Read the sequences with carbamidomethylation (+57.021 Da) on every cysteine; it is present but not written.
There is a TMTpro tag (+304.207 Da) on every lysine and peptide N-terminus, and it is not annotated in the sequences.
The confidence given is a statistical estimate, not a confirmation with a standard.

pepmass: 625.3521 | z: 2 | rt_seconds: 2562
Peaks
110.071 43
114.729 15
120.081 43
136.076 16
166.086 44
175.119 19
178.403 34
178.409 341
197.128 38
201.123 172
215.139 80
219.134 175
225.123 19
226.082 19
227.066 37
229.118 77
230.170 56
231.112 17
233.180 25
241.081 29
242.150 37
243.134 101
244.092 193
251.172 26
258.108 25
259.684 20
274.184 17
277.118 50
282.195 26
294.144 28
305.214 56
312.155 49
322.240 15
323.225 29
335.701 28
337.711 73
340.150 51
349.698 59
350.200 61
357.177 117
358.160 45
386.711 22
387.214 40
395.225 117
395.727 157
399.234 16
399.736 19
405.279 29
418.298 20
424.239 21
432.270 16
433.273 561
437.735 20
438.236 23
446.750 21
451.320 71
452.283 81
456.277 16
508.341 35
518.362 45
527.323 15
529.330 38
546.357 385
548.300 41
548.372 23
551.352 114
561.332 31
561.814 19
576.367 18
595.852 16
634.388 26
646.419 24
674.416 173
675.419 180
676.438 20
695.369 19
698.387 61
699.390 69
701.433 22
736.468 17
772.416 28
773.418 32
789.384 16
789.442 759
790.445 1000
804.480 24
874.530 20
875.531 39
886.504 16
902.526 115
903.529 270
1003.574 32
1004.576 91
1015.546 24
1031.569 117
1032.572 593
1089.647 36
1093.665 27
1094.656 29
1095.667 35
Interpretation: QIQDLELS
Estimated confidence: high
Chemical formula: C48[13C]7H93N11[15N]2O19 | Share of listed intensity explained: 35% | Bond coverage: 6 of 7 | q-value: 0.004 | Observed mass: 1248.690 Da
Matched peaks:
y2-H2O: 201.123
y2: 219.134
intact tag: 305.214
internal-DLE-H2O: 340.150
internal-IQD: 357.177
internal-DLE: 358.160
a1: 405.279
b1: 433.273
a2: 518.362
b2-NH3: 529.330
b2: 546.357
a3: 646.419
b3: 674.416
b4-NH3: 772.416
b4: 789.442
a5: 874.530
b5: 902.526
a6: 1003.574
b6: 1031.569

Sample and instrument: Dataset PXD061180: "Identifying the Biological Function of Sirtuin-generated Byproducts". The sample material stems from Homo sapiens. Conditions of this sample: strain: HCT116; material: cell lysate; extract: soluble fraction after 48-58 °C heat gradient; multiplexed treatments: water control, O-acetyl-ADP-ribose, ADP-ribose, nicotinamide, NAD, AMP (1 mM each). Protease for the digest: trypsin. For these measurements the instrument was Orbitrap Fusion Lumos and fragmentation was done by HCD.